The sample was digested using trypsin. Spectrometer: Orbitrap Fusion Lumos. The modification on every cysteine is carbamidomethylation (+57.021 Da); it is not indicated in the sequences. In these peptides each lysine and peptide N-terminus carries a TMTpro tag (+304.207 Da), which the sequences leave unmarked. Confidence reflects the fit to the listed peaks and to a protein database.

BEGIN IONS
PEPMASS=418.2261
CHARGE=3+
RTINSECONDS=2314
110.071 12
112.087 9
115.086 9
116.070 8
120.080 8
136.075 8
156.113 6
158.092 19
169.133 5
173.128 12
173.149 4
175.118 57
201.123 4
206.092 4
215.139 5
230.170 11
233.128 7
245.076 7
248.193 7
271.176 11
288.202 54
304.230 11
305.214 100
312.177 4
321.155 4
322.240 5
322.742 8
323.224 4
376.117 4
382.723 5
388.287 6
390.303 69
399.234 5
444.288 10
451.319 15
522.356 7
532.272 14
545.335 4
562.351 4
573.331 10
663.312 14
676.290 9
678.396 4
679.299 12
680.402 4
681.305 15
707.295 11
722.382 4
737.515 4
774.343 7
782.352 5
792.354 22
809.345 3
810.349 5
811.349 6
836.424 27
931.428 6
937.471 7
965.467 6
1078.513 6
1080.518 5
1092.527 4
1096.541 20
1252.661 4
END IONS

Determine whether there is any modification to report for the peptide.
No.

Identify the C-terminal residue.
It is arginine (R).

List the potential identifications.
1) REMDELR - 99%

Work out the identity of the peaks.
y1 +R: 175.12
y2 +L: 288.20
y4 +DE: 532.27
y5 +M: 663.31
y6 +E: 792.35
b4: 836.42
b5 +E: 965.47
y1-17: 158.09
y2-17: 271.18
y3-18: 399.23
y6-18: 774.34
b2-17: 573.33
a5: 937.47
p: 1252.66
internal-EMD: 376.12
imm R-17: 112.09
cleaved tag: 305.21

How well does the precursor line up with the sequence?
The m/z should be 418.2261 in theory, so the error is -0.1 ppm.